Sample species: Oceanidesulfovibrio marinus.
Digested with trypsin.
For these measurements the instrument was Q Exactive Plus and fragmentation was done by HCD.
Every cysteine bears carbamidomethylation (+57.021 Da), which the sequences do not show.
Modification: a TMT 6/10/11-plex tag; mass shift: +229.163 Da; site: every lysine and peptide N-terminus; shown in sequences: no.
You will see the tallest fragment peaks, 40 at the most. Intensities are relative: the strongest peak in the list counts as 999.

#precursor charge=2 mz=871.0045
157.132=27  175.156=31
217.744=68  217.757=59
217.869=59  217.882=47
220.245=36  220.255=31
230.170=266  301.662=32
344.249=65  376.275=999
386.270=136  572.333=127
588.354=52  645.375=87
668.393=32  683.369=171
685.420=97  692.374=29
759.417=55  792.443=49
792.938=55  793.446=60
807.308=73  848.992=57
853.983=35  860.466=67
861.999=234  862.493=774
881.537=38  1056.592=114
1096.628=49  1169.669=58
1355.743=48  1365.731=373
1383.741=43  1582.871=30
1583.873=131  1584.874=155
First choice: RGELPVTNGPDK (secure, 99%)
Mods: only the fixed ones
Molecular formula: C70[13C]8H131N19[15N]2O23
Calculated mass: 1739.9936 Da
Error: +0.5 ppm
Matched intensity: 76%
Bonds covered: 8 of 11
Taxon: Oceanidesulfovibrio marinus
Neutral mass: 1739.994 Da
Stretches of unproven order: G2-E3, P5-V6, P10-D11
Peak assignments: 376.275 [y1] | 588.354 [y3] | 645.375 [y4] | 759.417 [y5] | 860.466 [y6] | 1056.592 [y8] | 1169.669 [y9] | 1355.743 [y11] | 386.270 [b1] | 572.333 [b3] | 685.420 [b4] | 881.537 [b6] | 1096.628 [b8] | 1365.731 [b11] | 683.369 [b11(2+)] | 668.393 [b4-NH3] | 861.999 [p-H2O(2+)] | 862.493 [p-NH3(2+)] | 230.170 [intact tag]